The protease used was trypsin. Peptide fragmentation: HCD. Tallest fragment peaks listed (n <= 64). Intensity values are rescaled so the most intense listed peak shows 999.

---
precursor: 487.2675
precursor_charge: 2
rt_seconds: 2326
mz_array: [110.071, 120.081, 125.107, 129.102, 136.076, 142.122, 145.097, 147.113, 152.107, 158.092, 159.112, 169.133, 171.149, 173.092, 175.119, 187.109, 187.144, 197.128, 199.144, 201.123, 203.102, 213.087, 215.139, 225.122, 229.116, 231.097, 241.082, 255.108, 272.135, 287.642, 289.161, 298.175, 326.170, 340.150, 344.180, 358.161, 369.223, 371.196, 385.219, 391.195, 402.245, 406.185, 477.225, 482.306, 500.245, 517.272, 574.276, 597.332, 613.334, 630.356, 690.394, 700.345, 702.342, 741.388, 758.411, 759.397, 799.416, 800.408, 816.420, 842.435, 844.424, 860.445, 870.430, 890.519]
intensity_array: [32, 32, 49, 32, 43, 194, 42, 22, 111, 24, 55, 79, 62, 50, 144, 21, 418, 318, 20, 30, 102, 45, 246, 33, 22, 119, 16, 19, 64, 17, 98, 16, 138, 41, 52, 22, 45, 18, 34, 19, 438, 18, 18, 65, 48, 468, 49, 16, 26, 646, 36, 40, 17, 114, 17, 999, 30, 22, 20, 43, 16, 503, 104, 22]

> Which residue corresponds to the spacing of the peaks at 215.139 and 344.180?
The gap amounts to 129.041; the matching residue is glutamine (Q) with deamidation at residue mass 129.043.

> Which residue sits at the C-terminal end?
It is arginine (R).

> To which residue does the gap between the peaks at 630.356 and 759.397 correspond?
Measured gap 129.041 versus residue mass 129.043: a match to glutamine (Q) with deamidation.

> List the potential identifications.
LTQ[Deamidated]LDLNR
How sure: 0.99

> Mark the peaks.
{"y1-NH3": 158.09, "y1": 175.12, "a2": 187.14, "b2-H2O": 197.13, "internal LD-CO": 201.12, "internal TQ[Deamidated]-CO": 203.10, "internal TQ[Deamidated]-H2O": 213.09, "b2": 215.14, "internal LD": 229.12, "internal TQ[Deamidated]": 231.10, "y2-NH3": 272.14, "y2": 289.16, "b3-H2O": 326.17, "b3": 344.18, "internal Q[Deamidated]LD": 358.16, "y6-H2O²⁺": 371.20, "y3-NH3": 385.22, "y3": 402.25, "y4-NH3": 500.25, "y4": 517.27, "y5-NH3": 613.33, "y5": 630.36, "y6-H2O": 741.39, "y6": 759.40, "b7": 799.42, "y7-H2O": 842.44, "y7": 860.45}

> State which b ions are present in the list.
b2, b3 and b7.